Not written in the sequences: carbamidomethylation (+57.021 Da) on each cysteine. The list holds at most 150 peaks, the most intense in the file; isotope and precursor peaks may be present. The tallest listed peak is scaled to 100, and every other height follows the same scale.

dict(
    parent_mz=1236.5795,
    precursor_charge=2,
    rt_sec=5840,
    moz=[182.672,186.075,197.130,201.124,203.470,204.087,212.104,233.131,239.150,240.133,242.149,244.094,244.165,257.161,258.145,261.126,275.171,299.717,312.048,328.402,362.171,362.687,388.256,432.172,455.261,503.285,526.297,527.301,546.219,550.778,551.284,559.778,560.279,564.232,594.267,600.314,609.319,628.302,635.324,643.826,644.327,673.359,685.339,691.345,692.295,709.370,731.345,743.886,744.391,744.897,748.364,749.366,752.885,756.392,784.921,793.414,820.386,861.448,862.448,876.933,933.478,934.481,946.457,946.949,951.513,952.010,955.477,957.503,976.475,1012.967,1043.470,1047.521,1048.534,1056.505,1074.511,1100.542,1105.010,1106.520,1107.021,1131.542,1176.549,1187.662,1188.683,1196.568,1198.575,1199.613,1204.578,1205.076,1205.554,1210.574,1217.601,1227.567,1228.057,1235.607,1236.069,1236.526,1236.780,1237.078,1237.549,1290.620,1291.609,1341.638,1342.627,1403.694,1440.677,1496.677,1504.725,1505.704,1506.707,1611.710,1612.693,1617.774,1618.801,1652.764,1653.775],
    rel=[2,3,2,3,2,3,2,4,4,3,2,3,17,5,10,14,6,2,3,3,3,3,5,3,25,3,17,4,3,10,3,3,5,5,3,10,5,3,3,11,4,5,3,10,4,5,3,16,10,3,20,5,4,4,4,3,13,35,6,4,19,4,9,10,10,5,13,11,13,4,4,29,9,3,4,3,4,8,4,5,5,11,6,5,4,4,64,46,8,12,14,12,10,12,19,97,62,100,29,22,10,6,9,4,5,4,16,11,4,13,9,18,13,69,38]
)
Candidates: {"M(ox)LTSDQKPDVMYADIGGMDIQK": "secure, 99%"}
PTMs: oxidation on M1
Formula: C104H170N26O37S3
Intensity explained: 38%
Cleavages seen: 16 of 21
Neutral mass: 2471.144 Da
Residues the ladder does not order: M1-L2, S4-D5, P8-D9, G17-M18, Q21-K22
Peak annotations:
1652.764	y15
1204.578	parent-CH4SO++
1205.076	parent-CH4SO++ isotope
1653.775	y15 isotope
861.448	y8
1047.521	y10
748.364	y7
261.126	b2
1611.710	b14
820.386	b7
976.475	y9
1227.567	parent-H2O++
1210.574	y11
691.345	y6
258.145	y2-NH3
946.457	y17-NH3++
1106.520	y20++
862.448	y8 isotope
275.171	y2
749.366	y7 isotope
1131.542	b10
388.256	y3
564.232	b5
257.161	y2-H2O
1440.677	y13
1198.575	b11-CH4SO
1496.677	b13
233.131	a2
692.295	b6
756.392	b7-CH4SO
1107.021	y20++ isotope
503.285	y4
432.172	int. TSDQ
731.345	y7-NH3
362.171	b3
546.219	b5-H2O
197.130	b2-CH4SO

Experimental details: The sample was obtained from Homo sapiens. The fragments were produced by HCD.